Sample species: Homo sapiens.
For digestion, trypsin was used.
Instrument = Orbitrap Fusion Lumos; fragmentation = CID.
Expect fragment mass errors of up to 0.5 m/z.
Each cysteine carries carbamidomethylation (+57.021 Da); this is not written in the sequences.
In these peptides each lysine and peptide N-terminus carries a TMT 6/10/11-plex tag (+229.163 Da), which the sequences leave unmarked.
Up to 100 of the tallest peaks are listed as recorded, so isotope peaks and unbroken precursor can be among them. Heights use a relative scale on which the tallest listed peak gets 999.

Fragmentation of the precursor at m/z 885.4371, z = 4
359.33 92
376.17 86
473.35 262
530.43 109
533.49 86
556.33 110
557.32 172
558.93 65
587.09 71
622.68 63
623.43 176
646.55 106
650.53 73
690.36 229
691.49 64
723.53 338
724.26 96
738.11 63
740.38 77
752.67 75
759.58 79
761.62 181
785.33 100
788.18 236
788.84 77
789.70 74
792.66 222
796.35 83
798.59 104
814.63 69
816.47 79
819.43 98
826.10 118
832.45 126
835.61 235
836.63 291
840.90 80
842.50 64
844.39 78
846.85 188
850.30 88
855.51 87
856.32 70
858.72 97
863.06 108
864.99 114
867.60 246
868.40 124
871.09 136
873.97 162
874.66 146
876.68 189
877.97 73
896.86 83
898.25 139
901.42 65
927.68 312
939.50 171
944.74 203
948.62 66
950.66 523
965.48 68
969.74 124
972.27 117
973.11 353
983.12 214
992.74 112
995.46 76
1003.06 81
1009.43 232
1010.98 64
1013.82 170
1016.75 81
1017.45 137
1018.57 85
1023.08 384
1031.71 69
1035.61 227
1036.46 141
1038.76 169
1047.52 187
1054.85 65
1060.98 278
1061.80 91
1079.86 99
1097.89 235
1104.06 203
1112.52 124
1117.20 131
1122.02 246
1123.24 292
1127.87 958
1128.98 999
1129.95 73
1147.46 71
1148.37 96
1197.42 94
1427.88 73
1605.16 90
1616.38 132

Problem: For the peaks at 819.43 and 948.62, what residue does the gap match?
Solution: The spacing comes out at 129.19. That corresponds to glutamate (E), residue mass 129.04.

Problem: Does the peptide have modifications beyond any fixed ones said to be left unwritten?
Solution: No modifications to list.

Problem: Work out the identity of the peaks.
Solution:
- b1 or y1-NH3, 359.33
- y1, 376.17
- y2, 473.35
- b3, 533.49
- b6++, 558.93
- b7++, 623.43
- y4, 690.36
- y4 isotope, 691.49
- b9++, 723.53
- y9++, 761.62
- b10++, 788.18
- b15+++, 792.66
- b11++, 816.47
- y5, 819.43
- y10++, 826.10
- b16+++, 835.61
- y11++, 874.66
- b12++, 896.86
- y18+++, 927.68
- y6, 948.62
- b19+++, 950.66
- b20+++, 969.74
- y13++, 983.12
- y20+++, 1003.06
- b14++, 1009.43
- b21+++, 1023.08
- y7, 1035.61
- y7 isotope, 1036.46
- y14++, 1047.52
- y15++, 1112.52
- b9-H2O, 1427.88

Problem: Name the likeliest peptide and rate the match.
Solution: ESSPEKEAEEGCPEKESEEGCPK (0.99)

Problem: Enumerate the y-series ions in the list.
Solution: y1, y2, y4, y5, y6, y7, y9, y10, y11, y13, y14, y15, y18 and y20.

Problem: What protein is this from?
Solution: 17S U2 SnRNP complex component HTATSF1 (HTATSF1, O43719), residues 451 to 473.

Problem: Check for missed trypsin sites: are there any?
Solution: No cut occurred after K6 and K15, so the count is 2.